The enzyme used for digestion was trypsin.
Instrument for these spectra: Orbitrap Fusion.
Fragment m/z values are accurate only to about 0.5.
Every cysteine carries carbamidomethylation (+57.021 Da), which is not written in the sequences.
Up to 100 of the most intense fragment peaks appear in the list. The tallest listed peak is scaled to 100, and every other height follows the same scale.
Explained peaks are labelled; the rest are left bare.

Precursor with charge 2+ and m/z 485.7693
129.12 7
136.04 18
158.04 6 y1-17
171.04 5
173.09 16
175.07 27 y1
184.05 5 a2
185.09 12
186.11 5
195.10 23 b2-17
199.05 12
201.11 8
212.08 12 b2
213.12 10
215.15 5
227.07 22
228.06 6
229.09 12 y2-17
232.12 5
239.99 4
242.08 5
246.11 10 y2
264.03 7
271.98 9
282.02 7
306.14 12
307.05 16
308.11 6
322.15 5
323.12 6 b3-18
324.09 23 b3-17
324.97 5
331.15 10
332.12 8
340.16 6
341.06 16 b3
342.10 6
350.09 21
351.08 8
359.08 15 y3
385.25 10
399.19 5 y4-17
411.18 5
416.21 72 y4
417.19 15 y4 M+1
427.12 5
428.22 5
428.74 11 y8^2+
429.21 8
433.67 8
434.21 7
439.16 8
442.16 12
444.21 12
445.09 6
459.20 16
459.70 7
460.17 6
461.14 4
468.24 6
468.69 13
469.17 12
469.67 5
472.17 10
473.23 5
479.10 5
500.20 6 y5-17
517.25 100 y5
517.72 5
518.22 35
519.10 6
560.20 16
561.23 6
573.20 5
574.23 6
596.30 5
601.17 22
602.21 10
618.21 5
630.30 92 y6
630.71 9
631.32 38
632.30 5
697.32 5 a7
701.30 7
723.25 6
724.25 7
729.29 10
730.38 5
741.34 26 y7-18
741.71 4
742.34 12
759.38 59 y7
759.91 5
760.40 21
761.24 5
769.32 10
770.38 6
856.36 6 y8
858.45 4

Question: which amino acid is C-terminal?
The residue is arginine (R).

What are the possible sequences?
NPEITGLAR 0.99

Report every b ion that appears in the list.
b2 and b3.

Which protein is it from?
Dihydroxy-acid dehydratase (ilvD, Q11AD1), residues 401 to 409.

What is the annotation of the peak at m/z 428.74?
Peak at m/z 428.74, assigned y8^2+: the last 8 residues (PEITGLAR), charge 2+.